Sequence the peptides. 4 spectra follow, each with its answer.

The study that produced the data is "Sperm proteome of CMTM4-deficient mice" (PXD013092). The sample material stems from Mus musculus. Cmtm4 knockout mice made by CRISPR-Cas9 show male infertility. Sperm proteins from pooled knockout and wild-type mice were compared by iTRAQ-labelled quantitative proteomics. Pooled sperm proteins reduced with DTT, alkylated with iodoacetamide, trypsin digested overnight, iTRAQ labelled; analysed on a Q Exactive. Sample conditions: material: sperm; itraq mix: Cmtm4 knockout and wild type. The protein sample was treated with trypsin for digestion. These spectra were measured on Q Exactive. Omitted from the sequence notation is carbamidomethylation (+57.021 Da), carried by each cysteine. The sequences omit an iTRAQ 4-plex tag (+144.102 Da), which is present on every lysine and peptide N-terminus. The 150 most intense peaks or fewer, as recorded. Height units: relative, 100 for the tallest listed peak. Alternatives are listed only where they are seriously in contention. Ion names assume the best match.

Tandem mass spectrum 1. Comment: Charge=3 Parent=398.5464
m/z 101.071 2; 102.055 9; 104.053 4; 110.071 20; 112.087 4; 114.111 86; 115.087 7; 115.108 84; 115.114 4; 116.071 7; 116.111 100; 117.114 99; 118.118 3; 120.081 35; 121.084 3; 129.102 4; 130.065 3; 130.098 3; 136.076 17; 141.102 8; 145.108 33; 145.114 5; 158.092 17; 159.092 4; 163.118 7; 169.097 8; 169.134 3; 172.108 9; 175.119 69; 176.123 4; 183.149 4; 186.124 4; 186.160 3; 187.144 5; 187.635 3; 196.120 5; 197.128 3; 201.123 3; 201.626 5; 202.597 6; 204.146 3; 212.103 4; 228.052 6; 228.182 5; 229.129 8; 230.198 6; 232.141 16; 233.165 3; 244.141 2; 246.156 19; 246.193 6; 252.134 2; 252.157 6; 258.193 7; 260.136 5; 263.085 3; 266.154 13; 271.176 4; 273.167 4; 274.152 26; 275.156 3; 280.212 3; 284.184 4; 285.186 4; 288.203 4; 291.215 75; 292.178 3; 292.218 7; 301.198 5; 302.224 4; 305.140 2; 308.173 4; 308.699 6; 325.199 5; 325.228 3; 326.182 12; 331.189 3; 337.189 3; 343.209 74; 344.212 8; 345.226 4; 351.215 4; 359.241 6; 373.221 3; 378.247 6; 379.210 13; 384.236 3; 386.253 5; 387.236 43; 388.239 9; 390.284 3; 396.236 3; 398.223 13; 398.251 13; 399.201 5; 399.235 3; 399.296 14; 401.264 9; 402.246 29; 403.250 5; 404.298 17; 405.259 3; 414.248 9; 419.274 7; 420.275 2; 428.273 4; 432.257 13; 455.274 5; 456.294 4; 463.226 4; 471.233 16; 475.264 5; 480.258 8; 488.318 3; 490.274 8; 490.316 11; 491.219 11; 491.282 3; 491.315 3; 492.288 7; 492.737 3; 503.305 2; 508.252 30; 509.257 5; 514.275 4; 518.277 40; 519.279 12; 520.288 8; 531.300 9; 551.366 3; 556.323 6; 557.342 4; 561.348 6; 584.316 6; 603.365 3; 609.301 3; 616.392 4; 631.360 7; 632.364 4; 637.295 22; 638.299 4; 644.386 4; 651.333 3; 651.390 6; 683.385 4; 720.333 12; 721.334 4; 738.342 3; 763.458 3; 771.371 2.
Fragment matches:
102.06  E immonium
112.09  R-NH3 immonium
114.11  tag reporter
115.11  tag reporter
115.11  tag reporter
116.11  tag reporter
117.11  tag reporter
118.12  tag reporter iso1
120.08  F immonium
121.08  F immonium iso1
145.11  tag ion
158.09  y1-NH3
172.11  y3++
175.12  y1
176.12  y1 iso1
204.15  a1
229.13  y2-NH3
232.14  b1
246.16  y2
325.20  y3-H2O
326.18  y3-NH3
343.21  y3
344.21  y3 iso1
351.22  a2
379.21  b2
456.29  y4
480.26  a3
508.25  b3
509.26  b3 iso1
557.34  y5
609.30  a4
637.30  b4
638.30  b4 iso1
720.33  b5-H2O
721.33  b5-H2O iso1
738.34  b5
Ranked matches:
1. SFEETIPAR 0.99
Calculated mass: 1192.6210 Da
Mass error: -3.0 ppm
Protein match: Dynein axonemal heavy chain 8 (Dnah8, Q91XQ0)
Location: 1200-1208
Order taken from the database: none

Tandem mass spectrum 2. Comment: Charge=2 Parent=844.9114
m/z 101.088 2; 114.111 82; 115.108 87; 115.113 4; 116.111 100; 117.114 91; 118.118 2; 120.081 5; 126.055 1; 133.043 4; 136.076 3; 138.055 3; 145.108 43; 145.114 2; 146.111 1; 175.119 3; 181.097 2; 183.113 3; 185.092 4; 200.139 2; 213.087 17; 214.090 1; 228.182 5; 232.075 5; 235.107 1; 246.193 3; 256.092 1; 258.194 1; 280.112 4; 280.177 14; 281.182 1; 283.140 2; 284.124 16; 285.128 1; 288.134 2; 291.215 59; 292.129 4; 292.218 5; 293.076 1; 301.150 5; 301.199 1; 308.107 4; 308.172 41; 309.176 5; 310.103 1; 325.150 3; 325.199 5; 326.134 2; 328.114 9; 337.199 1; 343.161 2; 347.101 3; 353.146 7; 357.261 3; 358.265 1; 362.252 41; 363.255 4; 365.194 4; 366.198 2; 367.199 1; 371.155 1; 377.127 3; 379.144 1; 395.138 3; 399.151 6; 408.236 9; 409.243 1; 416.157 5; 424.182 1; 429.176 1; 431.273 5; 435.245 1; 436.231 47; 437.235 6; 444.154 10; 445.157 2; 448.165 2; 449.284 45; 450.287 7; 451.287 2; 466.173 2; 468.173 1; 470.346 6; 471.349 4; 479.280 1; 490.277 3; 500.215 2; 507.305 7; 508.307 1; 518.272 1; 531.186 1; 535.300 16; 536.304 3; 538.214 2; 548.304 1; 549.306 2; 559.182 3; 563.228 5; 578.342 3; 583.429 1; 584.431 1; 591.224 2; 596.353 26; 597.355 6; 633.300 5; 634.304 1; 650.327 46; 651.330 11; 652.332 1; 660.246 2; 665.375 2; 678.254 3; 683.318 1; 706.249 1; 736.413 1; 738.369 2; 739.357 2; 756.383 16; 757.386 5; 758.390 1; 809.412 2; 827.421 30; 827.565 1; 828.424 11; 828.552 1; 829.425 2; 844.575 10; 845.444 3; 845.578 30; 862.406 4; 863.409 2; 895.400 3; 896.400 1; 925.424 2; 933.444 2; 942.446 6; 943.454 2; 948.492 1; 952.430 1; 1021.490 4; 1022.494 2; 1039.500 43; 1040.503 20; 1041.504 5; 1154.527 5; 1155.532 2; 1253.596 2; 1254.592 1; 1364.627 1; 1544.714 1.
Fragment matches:
114.11  tag reporter
115.11  tag reporter
115.11  tag reporter
116.11  tag reporter
117.11  tag reporter
118.12  tag reporter iso1
120.08  F immonium
133.04  C(cam) immonium
136.08  Y immonium
145.11  tag ion
146.11  tag ion iso1
185.09  DP-CO internal
213.09  DP internal
214.09  DP internal iso1
232.08  AC internal
235.11  FS internal
280.11  CF-CO internal
280.18  a1
281.18  a1 iso1
284.12  PDA internal
285.13  PDA internal iso1
291.22  y1
292.22  y1 iso1
308.11  CF internal
308.17  b1
309.18  b1 iso1
328.11  DPD internal
343.16  QVD internal
347.10  DAC internal
362.25  y2
363.26  y2 iso1
377.13  CFS-H2O internal
379.14  ACF internal
395.14  CFS internal
399.15  DPDA internal
408.24  a2
409.24  a2 iso1
431.27  y3-H2O
436.23  b2
437.24  b2 iso1
444.15  PDAC internal
445.16  PDAC internal iso1
449.28  y3
450.29  y3 iso1
451.29  y3 iso2
466.17  ACFS internal
507.31  a3
508.31  a3 iso1
518.27  b3-NH3
535.30  b3
536.30  b3 iso1
578.34  y4-H2O
591.22  PDACF internal
596.35  y4
597.36  y4 iso1
633.30  b4-NH3
634.30  b4-NH3 iso1
650.33  b4
651.33  b4 iso1
652.33  b4 iso2
678.25  PDACFS internal
738.37  y5-H2O
739.36  y5-NH3
756.38  y5
757.39  y5 iso1
758.39  y5 iso2
809.41  y6-H2O
827.42  y6
828.42  y6 iso1
829.43  y6 iso2
862.41  b6
863.41  b6 iso1
925.42  y7-NH3
933.44  b7
942.45  y7
943.45  y7 iso1
1021.49  y8-H2O
1022.49  y8-H2O iso1
1039.50  y8
1040.50  y8 iso1
1041.50  y8 iso2
1154.53  y9
1155.53  y9 iso1
1253.60  y10
1254.59  y10 iso1
1364.63  y11-NH3
Ranked matches:
1. YQVDPDACFSAK 0.99
Calculated mass: 1687.8119 Da
Mass error: -2.2 ppm
Protein match: Non-selective voltage-gated ion channel VDAC1 (Vdac1, Q60932)
Location: 238-249
Order taken from the database: none

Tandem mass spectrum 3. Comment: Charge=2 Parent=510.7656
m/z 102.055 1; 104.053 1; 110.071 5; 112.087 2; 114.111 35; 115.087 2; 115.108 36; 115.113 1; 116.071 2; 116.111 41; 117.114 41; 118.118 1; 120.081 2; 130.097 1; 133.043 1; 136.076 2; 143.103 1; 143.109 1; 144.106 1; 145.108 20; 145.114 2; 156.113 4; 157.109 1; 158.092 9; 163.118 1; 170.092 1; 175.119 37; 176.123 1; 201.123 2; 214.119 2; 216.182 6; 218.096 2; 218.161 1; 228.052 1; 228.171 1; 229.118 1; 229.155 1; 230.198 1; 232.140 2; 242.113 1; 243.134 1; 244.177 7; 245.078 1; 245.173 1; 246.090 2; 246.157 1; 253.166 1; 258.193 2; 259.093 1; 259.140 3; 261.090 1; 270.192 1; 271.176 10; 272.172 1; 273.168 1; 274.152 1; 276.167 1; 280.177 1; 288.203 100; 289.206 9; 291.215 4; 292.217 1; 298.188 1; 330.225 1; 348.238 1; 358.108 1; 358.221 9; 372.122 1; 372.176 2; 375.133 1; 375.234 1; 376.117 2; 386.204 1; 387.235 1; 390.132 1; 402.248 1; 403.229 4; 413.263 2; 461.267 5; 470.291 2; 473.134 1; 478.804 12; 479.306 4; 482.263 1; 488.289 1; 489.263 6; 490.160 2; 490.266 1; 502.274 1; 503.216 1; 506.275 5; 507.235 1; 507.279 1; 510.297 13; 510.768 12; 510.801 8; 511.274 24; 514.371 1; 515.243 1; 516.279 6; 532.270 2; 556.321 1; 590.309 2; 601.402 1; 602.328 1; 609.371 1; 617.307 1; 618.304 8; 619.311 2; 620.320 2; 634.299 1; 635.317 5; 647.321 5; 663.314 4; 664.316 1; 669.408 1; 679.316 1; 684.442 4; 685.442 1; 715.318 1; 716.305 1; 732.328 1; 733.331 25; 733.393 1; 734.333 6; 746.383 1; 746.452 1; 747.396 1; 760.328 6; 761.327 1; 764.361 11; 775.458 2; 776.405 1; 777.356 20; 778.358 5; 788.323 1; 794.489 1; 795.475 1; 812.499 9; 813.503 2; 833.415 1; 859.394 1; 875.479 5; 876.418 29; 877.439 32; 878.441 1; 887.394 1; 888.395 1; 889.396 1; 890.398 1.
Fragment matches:
102.06  E immonium
104.05  M immonium
112.09  R-NH3 immonium
114.11  tag reporter
115.11  tag reporter
115.11  tag reporter
116.11  tag reporter
117.11  tag reporter
118.12  tag reporter iso1
145.11  tag ion
157.11  y1-H2O
158.09  y1-NH3
175.12  y1
176.12  y1 iso1
201.12  DL-CO internal
216.18  a1
218.10  NM-CO internal
229.12  DL internal
244.18  b1
245.08  ED internal
246.09  NM internal
261.09  ME internal
270.19  y2-H2O
271.18  y2-NH3
288.20  y2
289.21  y2 iso1
330.23  a2
358.11  MED-H2O internal
358.22  b2
375.13  NME internal
376.12  MED internal
386.20  y3-NH3
403.23  y3
461.27  a3
489.26  b3
490.16  NMED internal
490.27  b3 iso1
510.77  parent++
515.24  y4-NH3
532.27  y4
590.31  a4
618.30  b4
619.31  b4 iso1
663.31  y5
664.32  y5 iso1
715.32  b5-H2O
716.31  b5-NH3
733.33  b5
734.33  b5 iso1
760.33  y6-NH3
761.33  y6-NH3 iso1
777.36  y6
778.36  y6 iso1
Ranked matches:
1. VNMEDLR 0.99
Calculated mass: 1019.5192 Da
Mass error: -2.5 ppm
Order taken from the database: none

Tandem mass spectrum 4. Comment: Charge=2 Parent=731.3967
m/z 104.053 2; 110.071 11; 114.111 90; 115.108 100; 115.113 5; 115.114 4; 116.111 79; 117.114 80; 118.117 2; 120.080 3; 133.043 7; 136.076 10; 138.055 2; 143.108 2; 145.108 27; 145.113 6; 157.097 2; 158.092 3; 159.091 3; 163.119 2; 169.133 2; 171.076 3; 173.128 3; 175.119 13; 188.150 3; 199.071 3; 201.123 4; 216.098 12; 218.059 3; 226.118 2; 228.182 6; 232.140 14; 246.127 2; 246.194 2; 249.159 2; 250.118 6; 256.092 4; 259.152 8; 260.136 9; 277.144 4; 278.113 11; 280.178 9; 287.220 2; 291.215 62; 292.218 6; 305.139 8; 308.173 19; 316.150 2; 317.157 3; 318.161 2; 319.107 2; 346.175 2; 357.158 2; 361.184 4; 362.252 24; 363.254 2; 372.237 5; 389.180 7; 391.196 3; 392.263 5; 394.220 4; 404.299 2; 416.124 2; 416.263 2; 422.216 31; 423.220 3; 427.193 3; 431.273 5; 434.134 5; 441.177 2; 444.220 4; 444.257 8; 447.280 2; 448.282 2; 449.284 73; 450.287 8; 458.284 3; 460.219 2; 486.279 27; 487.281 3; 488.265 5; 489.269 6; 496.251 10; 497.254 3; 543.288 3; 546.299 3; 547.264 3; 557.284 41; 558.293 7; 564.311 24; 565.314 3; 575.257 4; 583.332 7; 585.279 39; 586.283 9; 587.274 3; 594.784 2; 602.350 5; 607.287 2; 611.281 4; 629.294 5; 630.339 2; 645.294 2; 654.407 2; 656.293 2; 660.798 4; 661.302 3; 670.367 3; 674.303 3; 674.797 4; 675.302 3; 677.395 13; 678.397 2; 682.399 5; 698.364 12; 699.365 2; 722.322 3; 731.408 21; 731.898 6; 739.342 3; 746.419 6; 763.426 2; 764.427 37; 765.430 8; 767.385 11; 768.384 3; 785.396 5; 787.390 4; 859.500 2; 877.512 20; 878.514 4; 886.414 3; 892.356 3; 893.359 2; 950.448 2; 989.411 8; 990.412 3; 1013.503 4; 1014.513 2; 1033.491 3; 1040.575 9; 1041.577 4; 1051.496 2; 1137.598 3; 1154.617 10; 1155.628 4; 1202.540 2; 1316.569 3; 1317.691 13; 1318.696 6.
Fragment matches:
114.11  tag reporter
115.11  tag reporter
115.11  tag reporter
115.11  tag reporter
116.11  tag reporter
117.11  tag reporter
118.12  tag reporter iso1
136.08  Y immonium
145.11  tag ion
173.13  LS-CO internal
201.12  LS internal
250.12  NY-CO internal
278.11  NY internal
280.18  a1
291.22  y1
292.22  y1 iso1
308.17  b1
316.15  SLD internal
362.25  y2
363.25  y2 iso1
391.20  NYL internal
394.22  a2
422.22  b2
423.22  b2 iso1
431.27  y3-H2O
449.28  y3
450.29  y3 iso1
546.30  y4-H2O
557.28  a3
564.31  y4
565.31  y4 iso1
585.28  b3
586.28  b3 iso1
670.37  a4
677.40  y5
678.40  y5 iso1
698.36  b4
699.37  b4 iso1
746.42  y6-H2O
764.43  y6
765.43  y6 iso1
767.39  b5-H2O
768.38  b5-H2O iso1
785.40  b5
859.50  y7-H2O
877.51  y7
878.51  y7 iso1
1013.50  b7
1014.51  b7 iso1
1040.58  y8
1041.58  y8 iso1
1137.60  y9-NH3
1154.62  y9
1155.63  y9 iso1
Ranked matches:
1. YNYLSLDSAK 0.99
Calculated mass: 1460.7755 Da
Mass error: +2.3 ppm
Protein match: Unconventional myosin-Ib (Myo1b, P46735)
Location: 232-241
Order taken from the database: none